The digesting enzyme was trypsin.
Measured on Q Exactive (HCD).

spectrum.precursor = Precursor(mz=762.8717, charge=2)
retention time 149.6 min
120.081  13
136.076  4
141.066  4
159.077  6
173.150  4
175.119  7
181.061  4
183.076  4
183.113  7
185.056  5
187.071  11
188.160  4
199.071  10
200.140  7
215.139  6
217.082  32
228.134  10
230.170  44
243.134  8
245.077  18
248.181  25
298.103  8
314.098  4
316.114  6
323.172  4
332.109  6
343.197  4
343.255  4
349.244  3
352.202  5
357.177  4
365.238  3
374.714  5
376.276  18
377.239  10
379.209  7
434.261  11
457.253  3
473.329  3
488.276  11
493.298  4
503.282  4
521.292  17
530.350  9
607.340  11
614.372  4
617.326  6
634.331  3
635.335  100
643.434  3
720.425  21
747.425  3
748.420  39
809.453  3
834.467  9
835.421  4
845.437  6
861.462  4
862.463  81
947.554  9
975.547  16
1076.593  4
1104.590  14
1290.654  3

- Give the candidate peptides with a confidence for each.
  (+229.16)-FGSNINLEADES, probability 0.99

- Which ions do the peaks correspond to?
  immonium F 120.08, internal-AD-CO 159.08, internal-AD 187.07, internal-NI-CO 200.14, internal-LE-CO 215.14, y2-H2O 217.08, internal-NI 228.13, tag ion 230.17, internal-LE 243.13, internal-DE 245.08, internal-EAD-H2O 298.10, internal-EAD 316.11, y3-H2O 332.11, a1 349.24, internal-NLE 357.18, b1 377.24, b2 434.26, a3 493.30, b3-H2O 503.28, b3 521.29, a4 607.34, b4-H2O 617.33, b4 635.34, a5 720.43, b5 748.42, a6 834.47, b6-NH3 845.44, b6 862.46, a7 947.55, b7 975.55, a8 1076.59, b8 1104.59, b10 1290.65

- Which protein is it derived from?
  Prefoldin subunit 4 (PFDN4, Q9NQP4), residues 123 to 134.